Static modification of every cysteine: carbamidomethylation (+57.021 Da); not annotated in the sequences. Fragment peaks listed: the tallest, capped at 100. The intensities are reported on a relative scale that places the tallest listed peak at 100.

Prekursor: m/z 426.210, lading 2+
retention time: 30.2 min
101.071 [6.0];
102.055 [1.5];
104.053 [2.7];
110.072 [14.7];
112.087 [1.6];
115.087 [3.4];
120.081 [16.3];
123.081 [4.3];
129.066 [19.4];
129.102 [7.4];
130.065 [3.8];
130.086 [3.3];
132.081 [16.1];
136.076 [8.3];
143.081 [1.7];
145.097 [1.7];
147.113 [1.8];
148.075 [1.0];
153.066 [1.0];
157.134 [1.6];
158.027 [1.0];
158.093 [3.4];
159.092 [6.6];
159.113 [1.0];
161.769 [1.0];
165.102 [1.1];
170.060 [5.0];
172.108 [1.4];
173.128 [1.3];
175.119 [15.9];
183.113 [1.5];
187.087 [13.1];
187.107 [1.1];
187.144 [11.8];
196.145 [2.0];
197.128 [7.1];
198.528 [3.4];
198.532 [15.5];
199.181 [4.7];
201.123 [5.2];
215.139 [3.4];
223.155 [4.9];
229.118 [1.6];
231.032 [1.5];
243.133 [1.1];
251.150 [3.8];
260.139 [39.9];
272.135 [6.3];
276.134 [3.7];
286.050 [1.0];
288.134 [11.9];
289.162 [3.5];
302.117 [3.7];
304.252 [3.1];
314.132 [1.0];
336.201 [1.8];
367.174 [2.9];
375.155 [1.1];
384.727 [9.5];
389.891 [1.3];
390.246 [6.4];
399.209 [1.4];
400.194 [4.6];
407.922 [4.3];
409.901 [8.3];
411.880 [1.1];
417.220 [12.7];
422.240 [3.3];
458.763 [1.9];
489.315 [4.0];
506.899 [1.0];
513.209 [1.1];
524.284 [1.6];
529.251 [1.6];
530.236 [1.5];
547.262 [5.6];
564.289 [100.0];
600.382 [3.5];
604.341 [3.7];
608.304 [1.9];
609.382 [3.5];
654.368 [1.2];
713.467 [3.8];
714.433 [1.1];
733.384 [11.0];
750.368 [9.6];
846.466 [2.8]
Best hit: TWFQNR (0.90)
Chemical formula: C39H54N12O10 | Calculated monoisotopic mass: 850.4086 Da | Bond coverage: 5 of 5 | Measured neutral mass: 850.405 Da | Order not shown by the fragments: none
Peak annotations: 564.289 (y4), 260.139 (a2), 120.081 (immonium F), 175.119 (y1), 417.220 (y3), 288.134 (b2), 750.368 (y5), 159.092 (immonium W), 272.135 (y2-NH3), 101.071 (immonium Q), 547.262 (y4-NH3), 400.194 (y3-NH3), 276.134 (internal-FQ), 289.162 (y2), 158.093 (y1-NH3), 367.174 (y5-NH3++), 112.087 (immonium R-NH3), 399.209 (y3-H2O)

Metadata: organism=Homo sapiens. Recorded for this sample: strain: HEK293; material: cells; fraction: 07. The sample was digested using trypsin. Which fragmentation method? HCD.